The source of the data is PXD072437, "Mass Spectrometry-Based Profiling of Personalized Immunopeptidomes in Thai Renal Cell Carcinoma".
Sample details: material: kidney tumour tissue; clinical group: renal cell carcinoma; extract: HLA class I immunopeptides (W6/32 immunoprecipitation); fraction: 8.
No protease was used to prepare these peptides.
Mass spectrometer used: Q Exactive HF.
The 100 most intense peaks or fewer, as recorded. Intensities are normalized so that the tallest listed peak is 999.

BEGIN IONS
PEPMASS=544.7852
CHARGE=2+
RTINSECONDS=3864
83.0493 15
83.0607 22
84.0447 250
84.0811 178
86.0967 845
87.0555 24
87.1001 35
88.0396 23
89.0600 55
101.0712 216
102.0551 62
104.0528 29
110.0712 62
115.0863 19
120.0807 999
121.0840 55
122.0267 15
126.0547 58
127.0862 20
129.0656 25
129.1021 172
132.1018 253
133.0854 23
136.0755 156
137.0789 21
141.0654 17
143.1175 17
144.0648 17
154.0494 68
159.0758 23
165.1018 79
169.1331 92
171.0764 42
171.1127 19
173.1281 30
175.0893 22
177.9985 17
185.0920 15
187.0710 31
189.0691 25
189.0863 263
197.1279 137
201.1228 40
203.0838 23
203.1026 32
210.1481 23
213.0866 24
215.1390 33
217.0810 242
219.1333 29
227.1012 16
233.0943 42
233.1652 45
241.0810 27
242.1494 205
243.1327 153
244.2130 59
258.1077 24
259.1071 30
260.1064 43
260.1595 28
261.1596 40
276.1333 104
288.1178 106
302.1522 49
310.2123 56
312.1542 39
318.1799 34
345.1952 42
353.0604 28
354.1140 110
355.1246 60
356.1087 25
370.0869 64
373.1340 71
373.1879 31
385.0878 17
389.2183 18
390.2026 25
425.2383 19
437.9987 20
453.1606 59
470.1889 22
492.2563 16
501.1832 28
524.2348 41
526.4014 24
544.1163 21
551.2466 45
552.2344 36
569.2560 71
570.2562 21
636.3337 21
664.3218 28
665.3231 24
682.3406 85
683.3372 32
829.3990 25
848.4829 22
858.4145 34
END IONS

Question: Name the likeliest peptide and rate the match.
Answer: QEDPVLFQL, almost certain

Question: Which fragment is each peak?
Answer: 132.1018 [y1], 260.1595 [y2], 258.1077 [b2], 373.1340 [b3], 470.1889 [b4], 569.2560 [b5], 682.3406 [b6], 829.3990 [b7], 242.1494 [y2-18], 243.1327 [y2-17], 389.2183 [y3-18], 390.2026 [y3-17], 241.0810 [b2-17], 355.1246 [b3-18], 356.1087 [b3-17], 453.1606 [b4-17], 551.2466 [b5-18], 552.2344 [b5-17], 664.3218 [b6-18], 101.0712 [a1], 169.1331 [internal PV-28], 185.0920 [internal DP-28], 197.1279 [internal PV], 213.0866 [internal DP], 233.1652 [internal LF-28], 261.1596 [internal LF], 276.1333 [internal FQ], 310.2123 [internal PVL], 312.1542 [internal DPV], 425.2383 [internal DPVL], 84.0447 [imm E-18], 86.0967 [imm L/I], 88.0396 [imm D], 102.0551 [imm E], 120.0807 [imm F], 87.1001 [imm L/I M+1], 121.0840 [imm F M+1], 570.2562 [b5 M+1], 665.3231 [b6-18 M+1]